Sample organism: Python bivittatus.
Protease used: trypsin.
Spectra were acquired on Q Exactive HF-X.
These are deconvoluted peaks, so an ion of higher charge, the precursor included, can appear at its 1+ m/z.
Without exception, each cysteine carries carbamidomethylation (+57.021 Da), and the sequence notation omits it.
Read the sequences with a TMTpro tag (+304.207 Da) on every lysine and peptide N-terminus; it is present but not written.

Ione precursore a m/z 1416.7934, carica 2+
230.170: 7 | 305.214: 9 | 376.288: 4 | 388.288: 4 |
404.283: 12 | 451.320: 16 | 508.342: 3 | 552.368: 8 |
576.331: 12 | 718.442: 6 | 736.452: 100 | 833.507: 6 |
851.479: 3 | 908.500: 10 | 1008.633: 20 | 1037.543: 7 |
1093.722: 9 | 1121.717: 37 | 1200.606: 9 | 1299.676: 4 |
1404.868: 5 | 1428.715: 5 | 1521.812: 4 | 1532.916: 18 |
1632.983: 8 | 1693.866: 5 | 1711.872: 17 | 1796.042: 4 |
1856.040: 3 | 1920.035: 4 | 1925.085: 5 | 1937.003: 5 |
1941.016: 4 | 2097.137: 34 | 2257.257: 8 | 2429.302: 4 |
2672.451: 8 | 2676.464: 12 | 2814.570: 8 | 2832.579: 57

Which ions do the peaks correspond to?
{"y1": 451.32, "y2": 552.37, "y4": 736.45, "y5": 851.48, "y6": 908.50, "y7": 1037.54, "y8": 1200.61, "y9": 1299.68, "y10": 1428.72, "y13": 1711.87, "y15": 2257.26, "y17": 2429.30, "b1": 404.28, "b3": 576.33, "b4": 1008.63, "b5": 1121.72, "b8": 1404.87, "b10": 1632.98, "b11": 1796.04, "b12": 1925.09, "b14": 2097.14, "y4-H2O": 718.44, "y13-H2O": 1693.87, "a1": 376.29, "a5": 1093.72, "parent": 2832.58, "cleaved tag": 305.21}

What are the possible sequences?
1) VGDKLPSVEVYEGDPSTK: very strong

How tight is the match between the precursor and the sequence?
That is an error of -0.6 ppm, since the calculated m/z is 1416.7942.

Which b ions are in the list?
b1, b3, b4, b5, b8, b10, b11, b12 and b14.